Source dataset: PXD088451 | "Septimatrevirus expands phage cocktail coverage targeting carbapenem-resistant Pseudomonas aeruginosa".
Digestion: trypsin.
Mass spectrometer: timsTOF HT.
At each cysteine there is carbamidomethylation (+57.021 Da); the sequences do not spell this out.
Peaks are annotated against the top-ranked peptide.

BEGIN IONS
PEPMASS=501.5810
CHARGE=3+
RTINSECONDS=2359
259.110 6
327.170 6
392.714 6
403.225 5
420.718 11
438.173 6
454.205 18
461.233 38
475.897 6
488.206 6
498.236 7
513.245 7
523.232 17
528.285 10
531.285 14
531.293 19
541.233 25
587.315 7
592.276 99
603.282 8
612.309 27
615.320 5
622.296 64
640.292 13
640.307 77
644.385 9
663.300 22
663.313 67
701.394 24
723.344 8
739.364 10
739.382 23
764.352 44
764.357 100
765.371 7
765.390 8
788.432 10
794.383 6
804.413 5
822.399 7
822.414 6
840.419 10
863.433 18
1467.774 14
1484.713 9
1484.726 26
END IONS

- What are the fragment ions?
  y8: 764.36
y6: 592.28
b6: 640.31
y7: 663.31
b6-18: 622.30
y5: 461.23
a6: 612.31
b5: 541.23
b7: 739.38
b4: 454.21
y9: 863.43
b5-18: 523.23
b8(2+): 420.72
b8: 840.42
b10-17(2+): 513.25
b8-18: 822.41

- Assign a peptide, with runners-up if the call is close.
  1. STHQSVVTAMDAAGK: near certain, 99%
Probable co-eluting peptide: RVNSASTSGLQDLR/3 at m/z 501.94, with b5 528.29, y4 531.29, b6 615.32, y6 701.39, y7 788.43